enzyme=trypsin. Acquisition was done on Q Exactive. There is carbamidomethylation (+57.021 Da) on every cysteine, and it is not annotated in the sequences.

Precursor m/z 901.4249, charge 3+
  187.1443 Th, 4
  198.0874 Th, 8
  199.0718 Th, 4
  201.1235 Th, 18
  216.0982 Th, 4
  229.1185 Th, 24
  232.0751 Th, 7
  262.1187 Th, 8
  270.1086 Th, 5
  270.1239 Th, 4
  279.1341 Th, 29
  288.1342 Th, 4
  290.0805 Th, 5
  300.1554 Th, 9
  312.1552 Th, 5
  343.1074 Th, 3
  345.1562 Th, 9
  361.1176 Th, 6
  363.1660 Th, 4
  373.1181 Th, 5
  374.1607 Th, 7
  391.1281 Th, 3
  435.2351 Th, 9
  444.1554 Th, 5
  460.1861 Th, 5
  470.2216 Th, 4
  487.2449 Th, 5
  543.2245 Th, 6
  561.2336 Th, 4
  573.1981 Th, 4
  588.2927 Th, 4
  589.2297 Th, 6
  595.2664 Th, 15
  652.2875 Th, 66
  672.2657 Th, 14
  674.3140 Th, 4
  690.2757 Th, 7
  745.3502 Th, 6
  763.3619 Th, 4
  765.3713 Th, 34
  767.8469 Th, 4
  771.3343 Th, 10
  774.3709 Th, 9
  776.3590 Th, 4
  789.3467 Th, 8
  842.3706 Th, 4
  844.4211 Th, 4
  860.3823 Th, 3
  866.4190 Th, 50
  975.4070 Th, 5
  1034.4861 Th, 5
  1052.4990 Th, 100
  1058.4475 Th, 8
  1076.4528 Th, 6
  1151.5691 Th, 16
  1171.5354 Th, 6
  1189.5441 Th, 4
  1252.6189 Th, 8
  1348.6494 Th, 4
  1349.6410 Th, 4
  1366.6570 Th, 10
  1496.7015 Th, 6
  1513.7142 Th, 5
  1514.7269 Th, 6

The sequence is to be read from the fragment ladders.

The 3+ precursor ion, m/z 901.4249, has neutral mass 2701.253 Da.

Stepping through the y ions from the C-terminus, beginning from water plus a proton (19.018):
y2 279.1341: +260.1163 = a mass that would fit L/I + M(+15.99), or P + Y
y3 435.2351: +156.1010 = R
y4 595.2664: +160.0313 = C(+57.02)
y5 652.2875: +57.0211 = G
y6 765.3713: +113.0838 = L/I
y7 866.4190: +101.0477 = T
y8 1052.4990: +186.0800 = W
y9 1151.5691: +99.0701 = V
y10 1252.6189: +101.0498 = T
y11 1366.6570: +114.0381 = N
y12 1513.7142: +147.0572 = F
From the last y ion to the whole peptide (MH+): 1188.55 = a gap, left open

b-ion series, N-terminus onward, starting at 1.007 (a proton):
b2 229.1185: +228.1112 = a mass that would fit D + L/I, or E + V, or M + P
b3 300.1554: +71.0369 = A
b4 460.1861: +160.0307 = C(+57.02)
b5 589.2297: +129.0436 = E
b6 690.2757: +101.0460 = T
b7 789.3467: +99.0710 = V
b8 860.3823: +71.0356 = A
b9 975.4070: +115.0247 = D
b10 1076.4528: +101.0458 = T
b11 1189.5441: +113.0913 = L/I

Together the steps give [228.1112]ACETVADTLFNTVWTLGCR[260.1163], with each open stretch written as its mass. Any L could be I.

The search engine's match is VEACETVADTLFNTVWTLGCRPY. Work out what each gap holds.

228.1112 Da is VE, whose residues add up to 228.111.
260.1163 Da is PY, whose residues add up to 260.116.
Whole peptide: calculated 2701.252 Da, measured 2701.253.

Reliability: 99%
Interpreted peaks: y8 at 1052.4990; y5 at 652.2875; y7 at 866.4190; y6 at 765.3713; y2 at 279.1341; b2 at 229.1185; a2 at 201.1235; y9 at 1151.5691; y4 at 595.2664; b6-H2O at 672.2657; y11 at 1366.6570; b7-H2O at 771.3343; y3 at 435.2351; b3 at 300.1554; int FNT-H2O at 345.1562; b10-H2O at 1058.4475; int FN at 262.1187; int NT-H2O at 198.0874; b7 at 789.3467; y10 at 1252.6189; b6 at 690.2757; int AC at 232.0751; int GCR at 374.1607; y12-NH3 at 1496.7015; int EAC at 361.1176; y12 13C at 1514.7269; b10 at 1076.4528; b5 at 589.2297; b11-H2O at 1171.5354; y12 at 1513.7142; int CET-H2O at 373.1181; y8-H2O at 1034.4861; int CE at 290.0805; int LGCR at 487.2449; b9 at 975.4070; b4 at 460.1861; int FNT at 363.1660; b11 at 1189.5441; b8-H2O at 842.3706; int WT-H2O at 270.1239; int NT at 216.0982; a5 at 561.2336; y11-NH3 at 1349.6410; y11-H2O at 1348.6494; int WT at 288.1342; b8 at 860.3823; int EAC-H2O at 343.1074; int CET at 391.1281